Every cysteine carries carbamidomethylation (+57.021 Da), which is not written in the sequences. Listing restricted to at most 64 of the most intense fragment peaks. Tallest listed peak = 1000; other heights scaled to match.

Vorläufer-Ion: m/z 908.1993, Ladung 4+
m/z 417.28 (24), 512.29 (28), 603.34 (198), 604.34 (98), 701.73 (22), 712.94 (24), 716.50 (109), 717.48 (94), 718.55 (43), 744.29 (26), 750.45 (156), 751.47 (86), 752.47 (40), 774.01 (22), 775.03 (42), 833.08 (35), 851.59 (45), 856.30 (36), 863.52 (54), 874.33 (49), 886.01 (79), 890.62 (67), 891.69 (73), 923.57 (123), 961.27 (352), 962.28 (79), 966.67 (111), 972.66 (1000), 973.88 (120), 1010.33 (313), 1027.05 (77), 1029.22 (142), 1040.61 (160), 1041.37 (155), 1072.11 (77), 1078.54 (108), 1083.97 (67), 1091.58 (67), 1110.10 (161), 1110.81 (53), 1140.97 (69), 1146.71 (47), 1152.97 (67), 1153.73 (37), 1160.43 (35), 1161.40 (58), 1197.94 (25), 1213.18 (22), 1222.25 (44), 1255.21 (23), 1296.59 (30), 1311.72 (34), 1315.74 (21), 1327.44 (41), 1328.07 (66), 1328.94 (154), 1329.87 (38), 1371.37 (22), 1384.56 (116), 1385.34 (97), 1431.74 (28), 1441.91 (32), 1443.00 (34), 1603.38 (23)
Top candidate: VLWIGFPPTATQCN(+0.98)DEQILHNAM(+15.99)ILFGEIER [0.35] / VLWIGFPPTATQCNDEQ(+0.98)ILHNAM(+15.99)ILFGEIER [0.25] / VLWIGFPPTATQCNDEQILHN(+0.98)AM(+15.99)ILFGEIER [0.15] / VLWIGFPPTATQ(+0.98)CNDEQILHNAM(+15.99)ILFGEIER [0.10]
Same sequence; the site is what is uncertain.
Precursor neutral mass: 3628.768 Da
Fragment matches under the best match:
417.28 y3
512.29 b4
603.34 y5
604.34 y5 13C
716.50 b6
750.45 y6
751.47 y6 13C
851.59 b15 2+
863.52 y7
1040.61 y27 3+
1311.72 b12
1384.56 b24 2+

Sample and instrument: This one is from Arabidopsis thaliana. The protease used was trypsin. Analysis was carried out on LTQ Orbitrap Velos. Fragment m/z values are accurate only to about 0.5.